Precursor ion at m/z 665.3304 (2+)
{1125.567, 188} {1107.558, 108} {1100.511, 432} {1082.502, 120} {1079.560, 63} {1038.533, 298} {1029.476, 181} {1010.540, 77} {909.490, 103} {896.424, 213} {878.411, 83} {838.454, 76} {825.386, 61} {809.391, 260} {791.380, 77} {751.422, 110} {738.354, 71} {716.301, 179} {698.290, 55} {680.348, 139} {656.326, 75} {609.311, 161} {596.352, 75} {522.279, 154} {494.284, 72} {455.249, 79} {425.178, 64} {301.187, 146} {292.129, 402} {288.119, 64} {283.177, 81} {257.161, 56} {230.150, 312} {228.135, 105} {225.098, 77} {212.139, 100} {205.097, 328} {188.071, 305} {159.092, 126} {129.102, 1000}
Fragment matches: 159.09 immonium W; 205.10 y1; 212.14 b2-H2O; 225.10 int. HS; 230.15 b2; 257.16 int. KQ; 283.18 b3-H2O; 288.12 int. SAE; 292.13 y2; 301.19 b3; 425.18 int. HSAE; 455.25 b9²⁺; 596.35 b6-H2O; 656.33 prec-H2O²⁺; 698.29 y6-H2O; 716.30 y6; 751.42 b7; 838.45 b8; 909.49 b9; 1010.54 a10; 1029.48 y9; 1038.53 b10; 1082.50 y10-H2O; 1100.51 y10; 1107.56 b11-H2O; 1125.57 b11
Ranked matches:
1) TKAGKQHSAESW - almost certain
Mass error: -0.8 ppm | Matched intensity: 59% | From protein: Large ribosomal subunit protein uL4 (rpl-4, O02056) | Location: 55-66 | Precursor neutral mass: 1328.646 Da | Termini: one end was not made by the enzyme | Stretches of unproven order: T1-K2, G4-Q6

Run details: Material from Caenorhabditis elegans was analysed. Conditions of this sample: strain: syp-4::ha(ie29); gfp::cosa-1(meIs8); genotype: HA-tagged SYP-4, GFP-tagged COSA-1; material: meiotic nuclei from germline; time: young adult (48 hours after L1); medium: peptone-enriched nematode growth medium with E. coli OP50; treatment: bait: anti-HA antibody (SYP-4::HA); extract: anti-HA immunoprecipitation, in-gel digestion. Enzyme: chymotrypsin.